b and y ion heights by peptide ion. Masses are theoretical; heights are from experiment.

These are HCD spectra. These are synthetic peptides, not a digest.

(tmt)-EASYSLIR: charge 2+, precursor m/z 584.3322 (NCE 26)
1. 175.119,100 "y1"
2. 288.203,4 "y2"
3. 359.213,31 "b1"
4. 401.287,2 "y3"
5. 430.250,10 "b2"
6. 488.319,3 "y4"
7. 517.282,8 "b3"
8. 651.382,4 "y5"
9. 680.345,13 "b4"
10. 738.414,10 "y6"
11. 767.377,34 "b5"
12. 809.452,26 "y7"
13. 880.461,63 "b6"
14. 993.545,44 "b7"

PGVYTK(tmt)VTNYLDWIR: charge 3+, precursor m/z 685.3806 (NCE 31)
1. 155.081,87 "b2"
2. 175.119,49 "y1"
3. 254.150,74 "b3"
4. 288.203,6 "y2"
5. 417.213,15 "b4"
6. 438.263,52 "b6^2"
7. 474.282,52 "y3"
8. 487.797,30 "b7^2"
9. 538.321,15 "b8^2"
10. 589.309,21 "y4"
11. 590.311,6 "y9^2"
12. 595.343,14 "b9^2"
13. 676.874,10 "b10^2"
14. 702.393,26 "y5"
15. 768.940,39 "y10^2"
16. 790.930,11 "b12^2"
17. 819.464,75 "y11^2"
18. 865.457,29 "y6"
19. 900.996,100 "y12^2"
20. 950.530,33 "y13^2"
21. 979.041,73 "y14^2"
22. 1080.547,48 "y8"
23. 1179.616,25 "y9"

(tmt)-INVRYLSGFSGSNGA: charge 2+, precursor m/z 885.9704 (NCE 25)
1. 343.254,36 "b1"
2. 405.173,7 "y5"
3. 457.297,14 "b2"
4. 492.205,7 "y6"
5. 538.327,7 "b7^2"
6. 556.366,7 "b3"
7. 640.372,21 "b9^2"
8. 683.888,29 "b10^2"
9. 712.398,14 "b11^2"
10. 755.914,50 "b12^2"
11. 783.327,7 "y9"
12. 812.936,100 "b13^2"
13. 841.447,43 "b14^2"
14. 988.614,14 "b6"
15. 1279.736,14 "b9"
16. 1428.687,14 "y14"